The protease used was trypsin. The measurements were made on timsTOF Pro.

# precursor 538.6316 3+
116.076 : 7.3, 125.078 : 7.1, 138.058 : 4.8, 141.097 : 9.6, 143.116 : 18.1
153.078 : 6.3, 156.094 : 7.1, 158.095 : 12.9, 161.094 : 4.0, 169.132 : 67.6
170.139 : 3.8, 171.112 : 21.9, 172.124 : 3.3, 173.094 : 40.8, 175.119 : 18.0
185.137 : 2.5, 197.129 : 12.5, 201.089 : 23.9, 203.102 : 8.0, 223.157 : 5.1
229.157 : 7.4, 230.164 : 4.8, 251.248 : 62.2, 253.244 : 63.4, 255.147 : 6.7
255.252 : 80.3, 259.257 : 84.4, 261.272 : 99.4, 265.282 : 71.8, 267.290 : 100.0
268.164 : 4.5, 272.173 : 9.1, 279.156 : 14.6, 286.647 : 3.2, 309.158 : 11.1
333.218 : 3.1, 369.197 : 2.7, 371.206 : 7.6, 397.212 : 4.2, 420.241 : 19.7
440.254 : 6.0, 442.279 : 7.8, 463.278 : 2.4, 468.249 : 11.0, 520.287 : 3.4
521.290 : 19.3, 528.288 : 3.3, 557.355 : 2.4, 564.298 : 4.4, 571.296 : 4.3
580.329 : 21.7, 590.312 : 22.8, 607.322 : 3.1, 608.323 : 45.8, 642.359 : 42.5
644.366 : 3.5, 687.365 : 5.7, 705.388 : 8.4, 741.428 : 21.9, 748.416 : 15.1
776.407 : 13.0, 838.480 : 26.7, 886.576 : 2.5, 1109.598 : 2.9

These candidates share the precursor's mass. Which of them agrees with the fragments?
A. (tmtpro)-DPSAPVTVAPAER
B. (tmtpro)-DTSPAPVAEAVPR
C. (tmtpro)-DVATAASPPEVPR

Candidate B, (tmtpro)-DTSPAPVAEAVPR. For the b and y ions, the match counts are 3 for A, 10 for B and 3 for C.

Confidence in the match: 0.99
Assignments: 175.12 y1 | 272.17 y2 | 442.28 y4 | 642.36 y6 | 741.43 y7 | 838.48 y8 | 420.24 b1 | 521.29 b2 | 608.32 b3 | 776.41 b5 | 158.10 y1-NH3 | 255.15 y2-NH3 | 590.31 b3-H2O | 687.37 b4-H2O | 580.33 a3 | 748.42 a5 | 268.16 int(APV) | 397.21 int(PVAE) | 468.25 int(PVAEA)